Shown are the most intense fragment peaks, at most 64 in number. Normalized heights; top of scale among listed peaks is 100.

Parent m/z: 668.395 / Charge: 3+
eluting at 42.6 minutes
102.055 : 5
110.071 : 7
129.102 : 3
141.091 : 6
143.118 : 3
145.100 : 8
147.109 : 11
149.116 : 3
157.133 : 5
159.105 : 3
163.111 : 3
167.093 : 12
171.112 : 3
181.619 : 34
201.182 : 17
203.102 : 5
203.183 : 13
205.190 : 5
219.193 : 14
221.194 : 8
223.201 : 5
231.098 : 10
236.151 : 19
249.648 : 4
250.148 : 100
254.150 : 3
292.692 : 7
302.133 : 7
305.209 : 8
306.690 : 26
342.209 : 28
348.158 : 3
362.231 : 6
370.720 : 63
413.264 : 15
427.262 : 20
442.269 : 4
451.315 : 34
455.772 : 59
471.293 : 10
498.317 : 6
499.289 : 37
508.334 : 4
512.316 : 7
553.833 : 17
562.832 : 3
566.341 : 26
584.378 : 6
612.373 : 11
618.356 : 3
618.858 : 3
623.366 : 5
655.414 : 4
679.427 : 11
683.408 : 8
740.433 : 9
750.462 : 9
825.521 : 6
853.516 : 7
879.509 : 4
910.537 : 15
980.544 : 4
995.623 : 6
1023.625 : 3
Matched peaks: 451.32 [y(1)]; 566.34 [y(2)]; 679.43 [y(3)]; 750.46 [y(4)]; 879.51 [y(5)]; 980.54 [y(6)]; 499.29 [b(1)]; 250.15 [b(1)++]; 612.37 [b(2)]; 306.69 [b(2)++]; 683.41 [b(3)]; 342.21 [b(3)++]; 740.43 [b(4)]; 370.72 [b(4)++]; 853.52 [b(5)]; 427.26 [b(5)++]; 910.54 [b(6)]; 455.77 [b(6)++]; 1023.63 [b(7)]; 512.32 [b(7)++]; 562.83 [b(8)++]; 623.37 [y(9)-H2O++]; 553.83 [b(8)-H2O++]; 618.36 [b(9)-H2O++]; 471.29 [a(1)]; 584.38 [a(2)]; 655.41 [a(3)]; 825.52 [a(5)]; 995.62 [a(7)]; 143.12 [int. GL-CO]; 171.11 [int. GL]; 203.10 [int. TE-CO]; 231.10 [int. TE]; 302.13 [int. TEA]; 102.06 [imm E]; 110.07 [imm H]; 305.21 [tag ion]; 618.86 [b(9)-H2O++ 13C]
Best match: [+304.2054]-H[+57.0215]LAGLGLTEAIDK[+304.2054] (high)
Modified residues: an iTRAQ 8-plex tag on the N-terminus, carbamidomethylation on H1 and an iTRAQ 8-plex tag on K13; Share of listed intensity explained: 73%; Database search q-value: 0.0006

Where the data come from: organism=Capra hircus. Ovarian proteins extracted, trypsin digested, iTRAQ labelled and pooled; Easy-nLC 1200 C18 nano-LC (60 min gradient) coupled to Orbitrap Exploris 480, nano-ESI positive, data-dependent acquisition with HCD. Conditions of this sample: strain: Anhui white goat; material: ovary; itraq mix: prepubertal and pubertal ovaries. Digestion enzyme: trypsin.